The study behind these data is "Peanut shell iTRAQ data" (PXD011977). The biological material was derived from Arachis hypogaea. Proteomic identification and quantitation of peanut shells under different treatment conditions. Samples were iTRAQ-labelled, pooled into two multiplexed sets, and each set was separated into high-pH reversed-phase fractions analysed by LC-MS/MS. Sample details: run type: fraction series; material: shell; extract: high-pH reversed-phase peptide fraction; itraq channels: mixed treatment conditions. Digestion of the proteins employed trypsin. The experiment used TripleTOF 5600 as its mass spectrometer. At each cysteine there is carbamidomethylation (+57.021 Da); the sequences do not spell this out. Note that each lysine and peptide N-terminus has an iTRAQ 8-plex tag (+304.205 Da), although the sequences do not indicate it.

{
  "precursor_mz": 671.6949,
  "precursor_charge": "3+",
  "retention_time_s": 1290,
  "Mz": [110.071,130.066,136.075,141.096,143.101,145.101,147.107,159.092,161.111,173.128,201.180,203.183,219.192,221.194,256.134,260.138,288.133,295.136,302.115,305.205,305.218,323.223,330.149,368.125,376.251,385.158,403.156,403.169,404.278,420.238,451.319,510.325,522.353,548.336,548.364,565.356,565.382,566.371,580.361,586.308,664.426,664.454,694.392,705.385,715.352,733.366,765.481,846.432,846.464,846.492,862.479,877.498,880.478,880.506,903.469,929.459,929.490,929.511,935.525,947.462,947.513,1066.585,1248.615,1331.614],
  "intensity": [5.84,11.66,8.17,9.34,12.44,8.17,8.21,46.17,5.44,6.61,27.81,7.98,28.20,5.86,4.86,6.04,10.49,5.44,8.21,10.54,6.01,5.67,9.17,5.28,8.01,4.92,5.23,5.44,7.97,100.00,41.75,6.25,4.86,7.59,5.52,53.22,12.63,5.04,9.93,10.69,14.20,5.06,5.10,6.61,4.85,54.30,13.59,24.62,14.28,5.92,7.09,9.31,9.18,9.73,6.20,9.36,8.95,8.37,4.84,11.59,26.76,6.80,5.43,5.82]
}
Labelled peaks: 451.319 [y1], 565.356 [y2], 664.426 [y3], 765.481 [y4], 880.506 [y5], 1066.585 [y6], 705.385 [y9²⁺], 420.238 [b1], 733.366 [b4], 846.464 [b5], 947.513 [b6], 1248.615 [b8], 548.336 [y2-NH3], 862.479 [y5-H2O], 586.308 [b3-H2O], 715.352 [b4-H2O], 929.490 [b6-H2O], 260.138 [internal TW-CO], 288.133 [internal TW], 302.115 [internal WD], 159.092 [imm(W)]
Peptide: DPSEITWDTVNK (0.99)
PTMs: only the fixed ones; Elemental formula: C75[13C]14H141N21[15N]2O29; Mass error: -2.3 ppm; Intensity explained: 55%; Backbone bonds with an ion: 10 of 11; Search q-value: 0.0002; Precursor neutral mass: 2012.063 Da